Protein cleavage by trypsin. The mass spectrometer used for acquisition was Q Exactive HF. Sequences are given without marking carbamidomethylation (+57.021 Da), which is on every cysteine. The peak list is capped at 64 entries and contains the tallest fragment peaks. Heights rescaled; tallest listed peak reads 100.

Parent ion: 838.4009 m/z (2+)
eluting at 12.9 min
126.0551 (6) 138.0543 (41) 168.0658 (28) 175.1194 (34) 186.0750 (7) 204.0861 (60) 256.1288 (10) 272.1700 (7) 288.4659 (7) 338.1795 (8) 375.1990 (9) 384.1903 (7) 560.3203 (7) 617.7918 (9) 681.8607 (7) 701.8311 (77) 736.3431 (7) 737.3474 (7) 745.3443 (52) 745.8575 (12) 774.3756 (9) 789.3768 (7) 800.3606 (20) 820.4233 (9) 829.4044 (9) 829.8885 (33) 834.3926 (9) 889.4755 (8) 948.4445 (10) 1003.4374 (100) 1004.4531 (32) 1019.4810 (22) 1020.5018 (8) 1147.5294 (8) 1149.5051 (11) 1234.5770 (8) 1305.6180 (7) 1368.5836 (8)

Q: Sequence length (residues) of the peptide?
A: It has 16 residues.

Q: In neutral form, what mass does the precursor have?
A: (m/z − 1.00728) × 2 = 1674.787 Da.

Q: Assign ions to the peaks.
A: y1 = 175.12; b3-H2O = 256.13; y3 = 375.20; internal PASQ = 384.19; y11²⁺ = 617.79; y13²⁺ = 701.83; y14-H2O²⁺ = 736.34; y14²⁺ = 745.34; prec-H2O²⁺ = 829.40; prec-NH3²⁺ = 829.89; y7 = 834.39; y8 = 948.44; y9 = 1019.48; y10 = 1147.53; y11 = 1234.58; y12 = 1305.62

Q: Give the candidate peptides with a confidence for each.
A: VSSPASQANSKEDAER (confidence 99%)

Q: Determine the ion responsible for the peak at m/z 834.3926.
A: m/z 834.3926 is labelled y7, which refers to the last 7 residues (SKEDAER), charge 1+.